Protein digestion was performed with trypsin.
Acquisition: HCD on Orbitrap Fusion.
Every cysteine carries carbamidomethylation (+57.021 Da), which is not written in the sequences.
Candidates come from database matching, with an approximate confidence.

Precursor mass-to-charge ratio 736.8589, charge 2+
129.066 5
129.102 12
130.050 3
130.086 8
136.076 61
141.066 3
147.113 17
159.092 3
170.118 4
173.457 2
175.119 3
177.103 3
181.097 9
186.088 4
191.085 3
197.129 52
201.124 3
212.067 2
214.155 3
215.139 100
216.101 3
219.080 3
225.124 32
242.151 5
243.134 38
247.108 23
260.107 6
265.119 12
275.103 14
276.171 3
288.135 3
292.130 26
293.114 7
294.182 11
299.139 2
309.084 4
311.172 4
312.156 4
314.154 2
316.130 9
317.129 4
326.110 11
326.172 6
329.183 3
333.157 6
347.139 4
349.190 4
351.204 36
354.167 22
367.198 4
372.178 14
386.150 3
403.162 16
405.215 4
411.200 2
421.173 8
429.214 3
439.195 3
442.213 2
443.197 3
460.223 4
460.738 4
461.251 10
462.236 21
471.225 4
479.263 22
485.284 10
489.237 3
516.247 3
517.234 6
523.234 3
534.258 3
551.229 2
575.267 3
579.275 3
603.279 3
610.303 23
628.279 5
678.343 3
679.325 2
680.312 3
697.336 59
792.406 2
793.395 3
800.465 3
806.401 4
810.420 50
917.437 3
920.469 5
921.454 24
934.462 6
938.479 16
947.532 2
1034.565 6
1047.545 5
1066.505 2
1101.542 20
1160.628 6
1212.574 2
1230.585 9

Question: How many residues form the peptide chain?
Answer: The peptide is 12 residues long.

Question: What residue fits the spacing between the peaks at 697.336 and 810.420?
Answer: A residue mass of 113.084, that of leucine or isoleucine (L/I), matches the observed gap of 113.084.

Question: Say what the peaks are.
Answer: y1 = 147.11 | y2 = 294.18 | y3 = 351.20 | y4 = 479.26 | y5 = 610.30 | y6 = 697.34 | y7 = 810.42 | y8 = 938.48 | y9 = 1101.54 | y10 = 1230.59 | b2 = 243.13 | b3 = 372.18 | y1-H2O = 129.10 | y1-NH3 = 130.09 | y2-H2O = 276.17 | y4-H2O = 461.25 | y4-NH3 = 462.24 | y6-H2O = 679.33 | y6-NH3 = 680.31 | y7-H2O = 792.41 | y7-NH3 = 793.40 | y8-H2O = 920.47 | y8-NH3 = 921.45 | y8-H2O++ = 460.74 | y10-H2O = 1212.57 | b2-H2O = 225.12 | b3-H2O = 354.17 | b4-H2O = 517.23 | a2 = 215.14 | int(QG) = 186.09 | int(SM-CO) = 191.09 | int(LS) = 201.12 | int(QL-CO) = 214.16 | int(SM) = 219.08 | int(QL) = 242.15 | int(MQ) = 260.11 | int(EY-CO) = 265.12 | int(EY-H2O) = 275.10 | int(YQ) = 292.13 | int(EY) = 293.11 | int(QLS-H2O) = 311.17 | int(MQG) = 317.13 | int(QLS) = 329.18 | int(QGF) = 333.16 | int(SMQ) = 347.14 | int(EYQ-H2O) = 403.16 | int(YQL) = 405.22 | int(EYQ) = 421.17 | int(QLSM) = 460.22 | int(LEYQ) = 534.26 | immonium Y = 136.08

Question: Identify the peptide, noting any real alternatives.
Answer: {"ELEYQLSMQGFK": "99%"}

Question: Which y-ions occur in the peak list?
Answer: y1, y2, y3, y4, y5, y6, y7, y8, y9 and y10.

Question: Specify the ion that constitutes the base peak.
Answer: The annotation at m/z 215.139 is a2, which stands for the first 2 residues (EL), charge 1+, minus CO.

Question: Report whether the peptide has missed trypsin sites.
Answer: Zero.

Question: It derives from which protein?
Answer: Trigger factor (tig, Q8R5Z2), residues 316 to 327.